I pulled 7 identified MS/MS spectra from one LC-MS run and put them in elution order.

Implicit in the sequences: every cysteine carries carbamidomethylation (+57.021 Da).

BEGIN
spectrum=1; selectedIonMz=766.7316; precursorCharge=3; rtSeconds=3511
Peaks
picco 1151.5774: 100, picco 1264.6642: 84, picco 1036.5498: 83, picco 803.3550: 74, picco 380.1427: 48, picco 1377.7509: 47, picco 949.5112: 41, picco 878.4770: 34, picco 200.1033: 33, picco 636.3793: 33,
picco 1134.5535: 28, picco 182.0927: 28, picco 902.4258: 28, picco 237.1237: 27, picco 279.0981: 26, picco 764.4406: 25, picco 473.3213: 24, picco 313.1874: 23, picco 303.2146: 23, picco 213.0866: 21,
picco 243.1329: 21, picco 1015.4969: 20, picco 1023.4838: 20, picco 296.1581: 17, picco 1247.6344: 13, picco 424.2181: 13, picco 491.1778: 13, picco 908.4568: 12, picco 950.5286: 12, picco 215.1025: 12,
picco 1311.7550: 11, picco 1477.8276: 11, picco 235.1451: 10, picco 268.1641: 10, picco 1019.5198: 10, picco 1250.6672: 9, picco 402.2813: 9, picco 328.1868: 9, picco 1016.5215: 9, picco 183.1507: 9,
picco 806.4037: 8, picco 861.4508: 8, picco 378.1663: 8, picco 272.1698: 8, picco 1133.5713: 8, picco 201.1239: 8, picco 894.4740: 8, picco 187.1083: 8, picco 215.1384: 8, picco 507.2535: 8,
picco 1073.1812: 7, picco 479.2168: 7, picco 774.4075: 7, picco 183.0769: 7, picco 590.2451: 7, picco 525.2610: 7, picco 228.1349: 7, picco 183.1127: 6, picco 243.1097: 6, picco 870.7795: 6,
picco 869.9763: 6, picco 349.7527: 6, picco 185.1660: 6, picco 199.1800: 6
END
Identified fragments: 182.0927 [b2-H2O], 183.0769 [b2-NH3], 187.1083 [int. DV-CO], 200.1033 [b2], 215.1025 [int. DV], 215.1384 [int. IE-CO], 243.1097 [int. NQ], 243.1329 [int. IE], 279.0981 [int. YD], 296.1581 [b3-NH3], 303.2146 [y2], 313.1874 [b3], 328.1868 [int. DVL], 378.1663 [int. YDV], 380.1427 [int. TYD], 402.2813 [y3], 424.2181 [b4-H2O], 473.3213 [y4], 479.2168 [int. TYDV], 525.2610 [b5-H2O], 636.3793 [y5], 764.4406 [y6], 803.3550 [b7-H2O], 861.4508 [y7-NH3], 878.4770 [y7], 902.4258 [b8-H2O], 949.5112 [y8], 1015.4969 [b9-H2O], 1019.5198 [y9-NH3], 1036.5498 [y9], 1133.5713 [y10-H2O], 1134.5535 [y10-NH3], 1151.5774 [y10], 1247.6344 [y11-NH3], 1264.6642 [y11], 1377.7509 [y12]
Leading candidate: QAIETYDVLLDSANQYAVRK isolated at M+1
Estimated confidence: 0.99
Backbone bonds with an ion: 13 of 19
Taxon: Leishmania mexicana

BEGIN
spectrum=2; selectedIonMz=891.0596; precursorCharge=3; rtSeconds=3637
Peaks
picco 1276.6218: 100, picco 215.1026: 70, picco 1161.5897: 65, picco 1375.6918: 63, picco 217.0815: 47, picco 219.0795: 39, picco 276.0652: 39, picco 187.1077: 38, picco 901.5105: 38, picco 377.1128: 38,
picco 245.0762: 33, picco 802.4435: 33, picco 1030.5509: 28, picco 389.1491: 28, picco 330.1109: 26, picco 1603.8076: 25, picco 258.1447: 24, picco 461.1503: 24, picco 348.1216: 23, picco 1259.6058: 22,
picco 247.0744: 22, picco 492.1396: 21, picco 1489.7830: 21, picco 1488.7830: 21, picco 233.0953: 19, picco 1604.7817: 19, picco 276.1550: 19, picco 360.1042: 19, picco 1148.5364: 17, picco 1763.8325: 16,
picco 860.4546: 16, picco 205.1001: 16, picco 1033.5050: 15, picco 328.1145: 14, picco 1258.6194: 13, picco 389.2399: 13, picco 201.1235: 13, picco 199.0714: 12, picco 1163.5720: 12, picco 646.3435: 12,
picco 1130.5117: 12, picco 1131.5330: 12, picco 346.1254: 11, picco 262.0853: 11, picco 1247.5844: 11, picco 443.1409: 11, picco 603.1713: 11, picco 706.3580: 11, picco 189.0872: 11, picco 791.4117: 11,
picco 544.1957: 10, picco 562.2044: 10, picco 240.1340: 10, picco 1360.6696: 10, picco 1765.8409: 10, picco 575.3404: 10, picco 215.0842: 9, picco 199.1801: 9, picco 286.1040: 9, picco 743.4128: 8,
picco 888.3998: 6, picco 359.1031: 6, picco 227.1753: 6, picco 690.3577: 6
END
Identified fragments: 187.1077 [a2], 189.0872 [int. TD-CO], 199.0714 [int. TD-H2O], 205.1001 [int. MT-CO], 215.0842 [int. MT-H2O], 215.1026 [b2], 217.0815 [int. TD], 219.0795 [int. DM-CO], 233.0953 [int. MT], 245.0762 [int. DE], 247.0744 [int. DM], 258.1447 [y2-H2O], 262.0853 [int. TC], 276.0652 [int. CD], 276.1550 [y2], 328.1145 [int. TDE-H2O], 330.1109 [int. DMT-H2O], 346.1254 [int. TDE], 348.1216 [int. DMT], 359.1031 [int. DTC-H2O], 360.1042 [int. DED], 377.1128 [int. DTC], 389.1491 [int. CDL], 389.2399 [y3], 461.1503 [int. TDED], 492.1396 [int. DTCD], 646.3435 [y5], 802.4435 [y6], 901.5105 [y7], 1030.5509 [y8], 1161.5897 [y9], 1258.6194 [y10-H2O], 1259.6058 [y10-NH3], 1276.6218 [y10], 1375.6918 [y11], 1488.7830 [y12], 1489.7830 [y12 isotope], 1603.8076 [y13], 1763.8325 [y14]
Leading candidate: VDMTDEDTCDLVDMEVREQLEK isolated at M+1
Estimated confidence: 0.99
Backbone bonds with an ion: 13 of 21
Taxon: Leishmania mexicana

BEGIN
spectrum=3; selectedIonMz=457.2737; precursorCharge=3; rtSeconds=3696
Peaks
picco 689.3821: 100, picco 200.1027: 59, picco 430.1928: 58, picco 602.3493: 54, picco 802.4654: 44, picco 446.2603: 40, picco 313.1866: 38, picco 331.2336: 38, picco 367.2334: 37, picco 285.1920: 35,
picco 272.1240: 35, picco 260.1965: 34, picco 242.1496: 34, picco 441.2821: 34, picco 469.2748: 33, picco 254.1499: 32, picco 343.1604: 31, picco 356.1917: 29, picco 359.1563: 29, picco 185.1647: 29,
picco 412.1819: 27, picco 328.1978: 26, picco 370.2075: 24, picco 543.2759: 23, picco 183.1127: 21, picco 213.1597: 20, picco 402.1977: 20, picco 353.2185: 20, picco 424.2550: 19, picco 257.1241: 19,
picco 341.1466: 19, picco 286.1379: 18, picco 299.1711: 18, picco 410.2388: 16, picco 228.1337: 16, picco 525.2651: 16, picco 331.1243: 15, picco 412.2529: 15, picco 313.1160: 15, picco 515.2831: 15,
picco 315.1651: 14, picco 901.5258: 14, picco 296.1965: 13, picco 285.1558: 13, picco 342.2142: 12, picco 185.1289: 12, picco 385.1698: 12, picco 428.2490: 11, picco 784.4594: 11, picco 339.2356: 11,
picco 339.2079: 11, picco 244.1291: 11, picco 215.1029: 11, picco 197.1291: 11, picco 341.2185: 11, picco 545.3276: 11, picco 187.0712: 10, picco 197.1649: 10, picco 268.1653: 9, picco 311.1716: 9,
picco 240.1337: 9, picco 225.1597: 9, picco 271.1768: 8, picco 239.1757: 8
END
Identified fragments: 200.1027 [int. AGA], 228.1337 [b3], 242.1496 [int. GAL], 244.1291 [int. SGV], 260.1965 [y2], 272.1240 [int. GVD], 285.1558 [b4], 286.1379 [int. VDA], 299.1711 [int. VAGA], 313.1866 [int. AGAL], 328.1978 [a5], 331.2336 [y3], 341.2185 [int. GALV], 343.1604 [int. GVDA], 356.1917 [b5], 359.1563 [int. SGVD], 428.2490 [y4-H2O], 441.2821 [a6], 446.2603 [y4], 469.2748 [b6], 545.3276 [y5], 602.3493 [y6], 689.3821 [y7], 784.4594 [y8-H2O], 802.4654 [y8], 901.5258 [y9]
Leading candidate: GVAGALVLSGVDAIK
Estimated confidence: 0.99
Backbone bonds with an ion: 11 of 14

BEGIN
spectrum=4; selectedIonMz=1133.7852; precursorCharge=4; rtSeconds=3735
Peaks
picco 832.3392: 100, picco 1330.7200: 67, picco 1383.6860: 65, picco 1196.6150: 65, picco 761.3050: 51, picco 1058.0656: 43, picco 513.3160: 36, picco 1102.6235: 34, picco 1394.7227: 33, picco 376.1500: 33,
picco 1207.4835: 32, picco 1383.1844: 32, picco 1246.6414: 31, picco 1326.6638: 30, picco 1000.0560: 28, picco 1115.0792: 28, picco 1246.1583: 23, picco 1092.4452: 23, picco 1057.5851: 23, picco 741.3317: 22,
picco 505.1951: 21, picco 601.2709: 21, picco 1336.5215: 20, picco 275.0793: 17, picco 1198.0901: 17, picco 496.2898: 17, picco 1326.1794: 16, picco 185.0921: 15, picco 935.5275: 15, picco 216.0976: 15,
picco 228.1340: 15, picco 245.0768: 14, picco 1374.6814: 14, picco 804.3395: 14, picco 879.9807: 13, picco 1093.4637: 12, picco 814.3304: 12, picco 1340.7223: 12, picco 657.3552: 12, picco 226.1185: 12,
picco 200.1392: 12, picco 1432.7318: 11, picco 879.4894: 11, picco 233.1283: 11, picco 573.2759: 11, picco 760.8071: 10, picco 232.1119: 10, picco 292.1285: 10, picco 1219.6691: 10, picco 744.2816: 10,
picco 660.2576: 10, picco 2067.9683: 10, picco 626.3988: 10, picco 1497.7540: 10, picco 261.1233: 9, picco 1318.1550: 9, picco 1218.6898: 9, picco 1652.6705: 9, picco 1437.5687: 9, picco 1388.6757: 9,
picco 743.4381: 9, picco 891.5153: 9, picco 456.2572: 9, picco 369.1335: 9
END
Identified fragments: 200.1392 [int. NI-CO], 216.0976 [int. TN], 226.1185 [int. PQ], 228.1340 [int. NI], 233.1283 [int. PY-CO], 245.0768 [int. DE], 261.1233 [int. PY], 275.0793 [int. NC], 292.1285 [int. YQ], 369.1335 [int. HCA], 376.1500 [int. PYD], 496.2898 [y4-NH3], 505.1951 [int. PYDE], 513.3160 [y4], 573.2759 [a5], 601.2709 [b5], 626.3988 [y5], 660.2576 [b11-NH3^2], 744.2816 [b6-NH3], 760.8071 [b13-H2O^2], 761.3050 [b6], 814.3304 [b7-H2O], 832.3392 [b7], 891.5153 [y7], 935.5275 [y15^2], 1000.0560 [y16^2], 1057.5851 [y17^2], 1092.4452 [b9], 1102.6235 [y9], 1115.0792 [y18^2], 1196.6150 [y19^2], 1207.4835 [b10], 1246.1583 [y20^2], 1326.1794 [y21^2], 1336.5215 [b11], 1374.6814 [y22-NH3^2], 1383.1844 [y22^2], 1383.6860 [y22^2 isotope], 1437.5687 [b12], 1652.6705 [b14]
Leading candidate: ATYQHCAPYDETTNINCVYDDELNWVVRPNQHLPQIR isolated at M+2
Estimated confidence: 0.95
Backbone bonds with an ion: 20 of 36
Taxon: Leishmania mexicana

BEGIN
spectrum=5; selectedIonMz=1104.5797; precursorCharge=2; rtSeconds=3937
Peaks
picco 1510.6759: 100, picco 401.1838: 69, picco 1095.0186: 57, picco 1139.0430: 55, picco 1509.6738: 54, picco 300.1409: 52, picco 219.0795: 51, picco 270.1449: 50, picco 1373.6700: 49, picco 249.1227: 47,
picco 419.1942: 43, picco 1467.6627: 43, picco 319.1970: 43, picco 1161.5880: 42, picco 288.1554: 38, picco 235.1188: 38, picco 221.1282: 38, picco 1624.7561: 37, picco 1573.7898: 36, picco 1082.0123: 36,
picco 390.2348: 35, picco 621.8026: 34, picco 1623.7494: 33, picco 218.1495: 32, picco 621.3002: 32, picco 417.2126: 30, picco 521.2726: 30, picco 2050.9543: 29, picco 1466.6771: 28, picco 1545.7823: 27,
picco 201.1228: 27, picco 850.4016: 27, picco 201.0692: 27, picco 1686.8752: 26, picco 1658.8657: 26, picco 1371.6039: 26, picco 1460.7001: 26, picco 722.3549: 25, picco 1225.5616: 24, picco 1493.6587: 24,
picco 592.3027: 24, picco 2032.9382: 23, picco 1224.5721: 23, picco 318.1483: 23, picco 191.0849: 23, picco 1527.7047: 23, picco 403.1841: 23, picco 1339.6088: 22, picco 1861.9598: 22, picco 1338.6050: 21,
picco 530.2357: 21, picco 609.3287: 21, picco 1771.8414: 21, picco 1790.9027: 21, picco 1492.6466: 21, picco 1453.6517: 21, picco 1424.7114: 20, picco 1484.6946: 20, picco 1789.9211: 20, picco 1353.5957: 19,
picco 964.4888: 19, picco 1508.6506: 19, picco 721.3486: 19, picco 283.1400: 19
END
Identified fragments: 201.1228 [y2-NH3], 218.1495 [y2], 283.1400 [b4-H2O], 319.1970 [y3], 390.2348 [y4], 521.2726 [y5], 1161.5880 [b11], 1373.6700 [b13], 1460.7001 [b14], 1545.7823 [a15], 1573.7898 [b15], 1658.8657 [a16], 1686.8752 [b16], 1789.9211 [y16-H2O], 1790.9027 [y16-NH3]
Leading candidate: AAASVEEIRFSPDSLLMATAK isolated at M+1
Estimated confidence: 0.90
Backbone bonds with an ion: 8 of 20
Taxon: Leishmania mexicana

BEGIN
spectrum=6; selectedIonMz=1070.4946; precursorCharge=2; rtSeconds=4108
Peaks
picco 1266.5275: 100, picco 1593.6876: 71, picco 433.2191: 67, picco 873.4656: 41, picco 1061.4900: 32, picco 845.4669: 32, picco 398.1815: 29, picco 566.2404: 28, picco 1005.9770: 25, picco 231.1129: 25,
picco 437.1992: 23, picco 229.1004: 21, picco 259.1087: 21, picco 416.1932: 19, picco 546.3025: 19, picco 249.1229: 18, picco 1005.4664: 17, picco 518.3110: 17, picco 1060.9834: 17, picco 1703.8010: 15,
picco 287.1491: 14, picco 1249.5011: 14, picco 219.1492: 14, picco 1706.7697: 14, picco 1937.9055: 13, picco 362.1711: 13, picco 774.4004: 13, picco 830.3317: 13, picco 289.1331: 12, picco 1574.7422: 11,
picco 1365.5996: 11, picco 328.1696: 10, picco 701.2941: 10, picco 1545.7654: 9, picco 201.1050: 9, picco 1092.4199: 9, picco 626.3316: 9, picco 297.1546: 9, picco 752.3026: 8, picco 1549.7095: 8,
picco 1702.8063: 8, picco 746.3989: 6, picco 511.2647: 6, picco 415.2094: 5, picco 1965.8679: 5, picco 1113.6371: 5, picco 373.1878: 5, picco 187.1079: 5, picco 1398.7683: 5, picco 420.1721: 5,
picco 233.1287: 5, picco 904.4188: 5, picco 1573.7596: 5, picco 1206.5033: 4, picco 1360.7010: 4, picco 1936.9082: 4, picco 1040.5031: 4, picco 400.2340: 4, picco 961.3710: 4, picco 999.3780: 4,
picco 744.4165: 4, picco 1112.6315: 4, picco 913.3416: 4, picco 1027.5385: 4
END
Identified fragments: 201.1050 [int. PM-CO], 229.1004 [int. PM], 249.1229 [a2], 259.1087 [b2-H2O], 289.1331 [y2-NH3], 328.1696 [int. PMV], 415.2094 [b3-H2O], 416.1932 [b3-NH3], 420.1721 [y3-NH3], 433.2191 [b3], 437.1992 [y3], 518.3110 [a4], 546.3025 [b4], 566.2404 [y4], 626.3316 [b5-NH3], 746.3989 [a6], 752.3026 [y6], 774.4004 [b6], 845.4669 [a7], 873.4656 [b7], 999.3780 [y8], 1005.4664 [y17^2], 1005.9770 [y17^2 isotope], 1027.5385 [b9], 1060.9834 [p-H2O^2], 1061.4900 [p-NH3^2], 1249.5011 [y11-NH3], 1266.5275 [y11], 1365.5996 [y12], 1573.7596 [b14], 1593.6876 [y14], 1702.8063 [b15], 1703.8010 [b15 isotope], 1706.7697 [y15]
Leading candidate: EFRLPMVPGLSCGEEMMR isolated at M+1
Estimated confidence: 0.99
Backbone bonds with an ion: 10 of 17
Taxon: Leishmania mexicana

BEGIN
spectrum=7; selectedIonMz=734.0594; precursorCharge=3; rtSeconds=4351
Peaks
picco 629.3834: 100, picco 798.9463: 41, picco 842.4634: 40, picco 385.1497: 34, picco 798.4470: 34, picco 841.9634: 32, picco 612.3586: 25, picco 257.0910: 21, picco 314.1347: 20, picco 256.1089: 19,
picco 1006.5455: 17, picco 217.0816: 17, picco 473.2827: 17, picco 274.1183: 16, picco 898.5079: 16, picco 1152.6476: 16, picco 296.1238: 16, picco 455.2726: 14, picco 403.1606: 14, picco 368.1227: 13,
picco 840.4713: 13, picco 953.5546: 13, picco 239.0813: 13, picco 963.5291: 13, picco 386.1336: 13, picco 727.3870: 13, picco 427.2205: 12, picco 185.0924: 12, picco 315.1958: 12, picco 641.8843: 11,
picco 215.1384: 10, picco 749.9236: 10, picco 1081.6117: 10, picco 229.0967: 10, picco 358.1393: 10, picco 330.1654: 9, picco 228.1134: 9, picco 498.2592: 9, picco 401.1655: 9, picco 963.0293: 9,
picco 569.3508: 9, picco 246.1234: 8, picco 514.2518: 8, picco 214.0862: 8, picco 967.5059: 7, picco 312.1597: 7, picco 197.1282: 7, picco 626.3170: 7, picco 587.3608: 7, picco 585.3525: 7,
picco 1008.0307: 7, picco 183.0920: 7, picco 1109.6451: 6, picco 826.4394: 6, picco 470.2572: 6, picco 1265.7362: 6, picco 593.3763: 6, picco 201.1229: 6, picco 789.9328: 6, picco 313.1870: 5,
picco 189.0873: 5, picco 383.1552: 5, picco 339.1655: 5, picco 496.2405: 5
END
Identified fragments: 185.0924 [int. SP], 189.0873 [int. SE-CO], 201.1229 [int. IS], 217.0816 [int. SE], 246.1234 [a2], 256.1089 [b2-H2O], 274.1183 [b2], 296.1238 [int. PSE-H2O], 313.1870 [int. LAQ], 314.1347 [int. PSE], 315.1958 [y5^2], 330.1654 [int. SEI], 385.1497 [b3-H2O], 401.1655 [int. SPSE], 403.1606 [b3], 427.2205 [int. EISP], 455.2726 [int. GLQR], 498.2592 [int. PSELA], 612.3586 [y5-NH3], 626.3170 [int. PSELAQ], 629.3834 [y5], 641.8843 [y11^2], 727.3870 [p-H2O^3], 749.9236 [y13^2], 789.9328 [y14-NH3^2], 798.4470 [y14^2], 798.9463 [y14^2 isotope], 840.4713 [y7-NH3], 841.9634 [y15^2], 842.4634 [y15^2 isotope], 898.5079 [y16^2], 953.5546 [y8-NH3], 963.0293 [y17^2], 963.5291 [y17^2 isotope], 1006.5455 [y18^2], 1081.6117 [y9-NH3], 1152.6476 [y10-NH3], 1265.7362 [y11-NH3]
Leading candidate: WSEISPSELAQLLDGLQRR isolated at M+2
Estimated confidence: 0.99
Backbone bonds with an ion: 8 of 18
Taxon: Leishmania mexicana

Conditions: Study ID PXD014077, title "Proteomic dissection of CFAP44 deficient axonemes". The sample derives from Leishmania mexicana MHOM/GT/2001/U1103. The study asks how loss of the axonemal protein CFAP44 changes the protein composition of the Leishmania mexicana flagellar axoneme. Flagellar skeletons were purified from CFAP44 knockout promastigotes and the parental Cas9 T7 line and compared by label-free quantitative proteomics. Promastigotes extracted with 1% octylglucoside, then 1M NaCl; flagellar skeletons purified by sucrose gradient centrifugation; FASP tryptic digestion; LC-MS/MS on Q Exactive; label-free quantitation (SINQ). Sample conditions: strain: MHOM/GT/2001/U1103 Cas9 T7; material: flagellar skeletons (axonemes) of promastigotes; genotype: parental (Cas9 T7); extract: detergent- and salt-insoluble flagellar skeleton fraction. Protein cleavage by trypsin. Data were collected with HCD fragmentation on Q Exactive.